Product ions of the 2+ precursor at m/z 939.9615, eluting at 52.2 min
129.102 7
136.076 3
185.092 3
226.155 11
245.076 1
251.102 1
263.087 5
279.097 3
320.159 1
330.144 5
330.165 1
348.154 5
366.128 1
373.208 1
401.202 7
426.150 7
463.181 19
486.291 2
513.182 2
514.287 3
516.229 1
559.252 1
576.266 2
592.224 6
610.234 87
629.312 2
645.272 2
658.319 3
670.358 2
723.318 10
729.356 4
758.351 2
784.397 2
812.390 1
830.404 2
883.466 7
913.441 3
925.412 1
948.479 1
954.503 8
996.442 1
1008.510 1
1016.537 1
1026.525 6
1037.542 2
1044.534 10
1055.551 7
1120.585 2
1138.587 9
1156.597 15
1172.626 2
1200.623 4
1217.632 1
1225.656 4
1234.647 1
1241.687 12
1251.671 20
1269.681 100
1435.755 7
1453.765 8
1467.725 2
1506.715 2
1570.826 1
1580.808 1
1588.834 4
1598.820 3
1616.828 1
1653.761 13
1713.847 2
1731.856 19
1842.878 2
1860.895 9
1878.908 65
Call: PKPPSYNVATTLPSYDE
Probability: 0.99
Modified residues: none
Chemical formula: C85H127N19O29
Theoretical neutral mass: 1877.9047 Da
Mass error: +2.0 ppm
Bonds covered: 12 of 16
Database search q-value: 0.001
Species: Homo sapiens
Order taken from the database: P1-K2, P3-Y6
Fragment matches: {"136.076": "imm. Y", "185.092": "PS internal", "226.155": "b2", "245.076": "y2-H2O", "251.102": "SY internal", "263.087": "y2", "279.097": "YD internal", "330.144": "PSY-H2O internal", "348.154": "PSY internal", "366.128": "SYD internal", "373.208": "VATT internal", "426.150": "y3", "463.181": "PSYD internal", "513.182": "y4", "559.252": "PPSYN internal", "592.224": "y5-H2O", "610.234": "y5", "658.319": "PPSYNV internal", "670.358": "b6", "723.318": "y6", "784.397": "b7", "883.466": "b8", "925.412": "y8", "954.503": "b9", "996.442": "y9", "1037.542": "b10-H2O", "1055.551": "b10", "1138.587": "b11-H2O", "1156.597": "b11", "1241.687": "a12", "1251.671": "b12-H2O", "1269.681": "b12", "1435.755": "b14-H2O", "1453.765": "b14", "1588.834": "a15", "1598.820": "b15-H2O", "1616.828": "b15", "1653.761": "y15", "1713.847": "b16-H2O", "1731.856": "b16", "1878.908": "prec"}

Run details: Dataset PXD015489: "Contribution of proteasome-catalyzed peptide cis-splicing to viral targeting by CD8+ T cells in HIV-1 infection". The origin of the sample is Homo sapiens. Conditions of this sample: strain: C8166; material: T cell line cells; treatment: uninfected; extract: HLA class I-bound peptides (W6/32 immunoprecipitation). Proteolytic digestion was not part of the sample preparation. Acquisition was done on Orbitrap Fusion Lumos.